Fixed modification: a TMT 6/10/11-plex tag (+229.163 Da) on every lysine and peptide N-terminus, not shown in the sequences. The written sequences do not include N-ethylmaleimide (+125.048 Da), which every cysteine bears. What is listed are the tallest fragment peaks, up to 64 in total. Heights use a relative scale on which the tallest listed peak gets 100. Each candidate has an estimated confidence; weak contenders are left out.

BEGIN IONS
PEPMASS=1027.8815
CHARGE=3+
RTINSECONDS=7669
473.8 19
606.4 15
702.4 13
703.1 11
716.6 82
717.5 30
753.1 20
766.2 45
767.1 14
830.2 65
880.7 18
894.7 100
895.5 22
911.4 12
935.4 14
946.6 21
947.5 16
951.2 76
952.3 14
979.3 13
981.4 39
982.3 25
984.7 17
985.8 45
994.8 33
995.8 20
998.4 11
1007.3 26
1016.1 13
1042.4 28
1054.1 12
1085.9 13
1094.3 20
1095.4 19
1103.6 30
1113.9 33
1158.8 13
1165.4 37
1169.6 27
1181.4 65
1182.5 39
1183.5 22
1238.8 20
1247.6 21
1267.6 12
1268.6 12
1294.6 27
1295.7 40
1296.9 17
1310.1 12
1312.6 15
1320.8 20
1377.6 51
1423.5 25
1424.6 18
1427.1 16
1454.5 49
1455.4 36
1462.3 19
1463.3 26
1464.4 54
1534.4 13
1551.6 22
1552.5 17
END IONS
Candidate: VLFKPGTTEVQELSLCFGGMADR
Confidence: 99%
Mods: only the fixed ones
Chemical formula: C132[13C]8H223N31[15N]2O40S2
Mass error: +4.7 ppm
Bonds covered: 16 of 22
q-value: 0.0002
From protein: Xanthine dehydrogenase/oxidase (Xdh, Q00519)
Residues: 442-464
Protein's organism: Mus musculus
Order not shown by the fragments: P5-E9, M20-D22
Explained peaks:
473.8	b4(2+)
606.4	y6
716.6	b9(2+)
753.1	y7
766.2	b10(2+)
830.2	b11(2+)
894.7	b12(2+)
946.6	b4
947.5	b4 iso1
951.2	b13(2+)
981.4	y8
982.3	y8 iso1
994.8	b14(2+)
1094.3	y9
1165.4	b16(2+)
1181.4	y10
1182.5	y10 iso1
1238.8	b17(2+)
1247.6	y20(2+)
1267.6	b18(2+)
1294.6	y11
1295.7	b19(2+)
1320.8	y21(2+)
1377.6	y22(2+)
1423.5	y12
1424.6	y12 iso1
1454.5	b22(2+)
1551.6	y13
1552.5	y13 iso1

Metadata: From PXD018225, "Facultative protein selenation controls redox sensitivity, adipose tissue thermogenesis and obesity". The sample comes from Mus musculus. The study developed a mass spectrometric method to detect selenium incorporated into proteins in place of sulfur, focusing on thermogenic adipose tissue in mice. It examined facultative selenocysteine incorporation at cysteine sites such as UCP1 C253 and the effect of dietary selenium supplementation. Enzyme used for proteolysis: trypsin. Acquisition details: instrument LTQ Orbitrap Velos, fragmentation CID. Fragment tolerance: 0.5 m/z.